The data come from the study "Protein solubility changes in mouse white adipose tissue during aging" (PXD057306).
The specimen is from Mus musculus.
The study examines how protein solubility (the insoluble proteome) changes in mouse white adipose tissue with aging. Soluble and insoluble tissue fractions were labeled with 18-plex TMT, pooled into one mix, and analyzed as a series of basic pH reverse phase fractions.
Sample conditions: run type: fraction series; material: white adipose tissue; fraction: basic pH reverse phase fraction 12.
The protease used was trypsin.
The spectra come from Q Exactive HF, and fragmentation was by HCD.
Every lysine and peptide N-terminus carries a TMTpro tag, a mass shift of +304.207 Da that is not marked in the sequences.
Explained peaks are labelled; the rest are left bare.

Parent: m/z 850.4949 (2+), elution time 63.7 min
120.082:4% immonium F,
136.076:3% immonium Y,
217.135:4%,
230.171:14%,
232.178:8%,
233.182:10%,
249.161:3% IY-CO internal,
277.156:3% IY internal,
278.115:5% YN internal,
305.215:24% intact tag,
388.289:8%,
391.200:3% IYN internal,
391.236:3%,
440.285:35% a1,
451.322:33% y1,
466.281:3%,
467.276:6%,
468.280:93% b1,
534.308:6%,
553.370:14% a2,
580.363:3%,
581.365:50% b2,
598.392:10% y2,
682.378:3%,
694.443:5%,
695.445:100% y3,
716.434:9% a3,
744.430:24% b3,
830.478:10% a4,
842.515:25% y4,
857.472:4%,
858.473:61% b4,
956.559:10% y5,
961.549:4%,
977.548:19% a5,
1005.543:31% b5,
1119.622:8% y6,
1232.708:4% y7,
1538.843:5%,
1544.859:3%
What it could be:
- YIYNFPFK [0.99]
Mods: only the fixed ones
Chemical formula: C73[13C]14H124N12[15N]4O18
Calculated mass: 1698.9631 Da
Precursor error: +7.2 ppm
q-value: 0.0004
Source protein: Ecto-ADP-ribosyltransferase 3 (Art3, Q8R2G4)
Protein positions: 129-136
Protein's organism: Mus musculus
Residues the ladder does not order: none